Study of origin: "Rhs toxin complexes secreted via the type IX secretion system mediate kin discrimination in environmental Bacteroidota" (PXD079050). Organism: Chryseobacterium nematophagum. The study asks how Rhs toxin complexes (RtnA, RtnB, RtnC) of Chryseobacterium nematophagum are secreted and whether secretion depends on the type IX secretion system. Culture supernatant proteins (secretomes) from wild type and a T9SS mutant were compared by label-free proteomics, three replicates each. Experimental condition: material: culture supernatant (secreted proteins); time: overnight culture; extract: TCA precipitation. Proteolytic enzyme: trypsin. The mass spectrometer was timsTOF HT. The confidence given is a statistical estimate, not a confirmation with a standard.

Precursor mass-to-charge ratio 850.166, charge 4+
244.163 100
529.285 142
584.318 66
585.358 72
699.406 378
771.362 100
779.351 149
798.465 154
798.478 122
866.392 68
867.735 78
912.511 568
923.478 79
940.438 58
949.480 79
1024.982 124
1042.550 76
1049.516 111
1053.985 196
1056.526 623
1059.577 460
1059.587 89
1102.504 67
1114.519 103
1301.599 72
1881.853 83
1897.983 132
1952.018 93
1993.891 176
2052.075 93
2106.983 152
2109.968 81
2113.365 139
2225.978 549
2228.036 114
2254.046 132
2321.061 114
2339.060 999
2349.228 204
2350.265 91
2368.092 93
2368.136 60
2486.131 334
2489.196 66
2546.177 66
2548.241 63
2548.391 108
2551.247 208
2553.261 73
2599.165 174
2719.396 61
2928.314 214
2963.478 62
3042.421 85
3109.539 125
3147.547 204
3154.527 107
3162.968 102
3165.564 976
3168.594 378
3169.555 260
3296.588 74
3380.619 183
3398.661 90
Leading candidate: TMGFDGAVSHIDDKHGVDIDDIFNVNDILPK
P(correct): 0.90
Other possibilities: -
Modified residues: none | Calculated monoisotopic mass: 3396.6296 Da | Explained intensity: 46% | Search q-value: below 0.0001 | Source protein: DUF1543 domain-containing protein (D1632_07855, A0A3M7LBR9) | Position in protein: 120-150 | Order not shown by the fragments: G3-D5, G6-V8, S9-D13, K14-D21, P30-K31
Identified fragments:
m/z 244.163: y2
m/z 585.358: y5
m/z 699.406: y6
m/z 798.478: y7
m/z 912.511: y8
m/z 1059.587: y9
m/z 2052.075: y18
m/z 949.480: y26(3+)
m/z 3165.564: y29
m/z 3296.588: y30
m/z 779.351: b8
m/z 2225.978: b21
m/z 2339.060: b22
m/z 2486.131: b23
m/z 2928.314: b27
m/z 3154.527: b29
m/z 1042.550: y9-NH3
m/z 3147.547: y29-H2O
m/z 2321.061: b22-H2O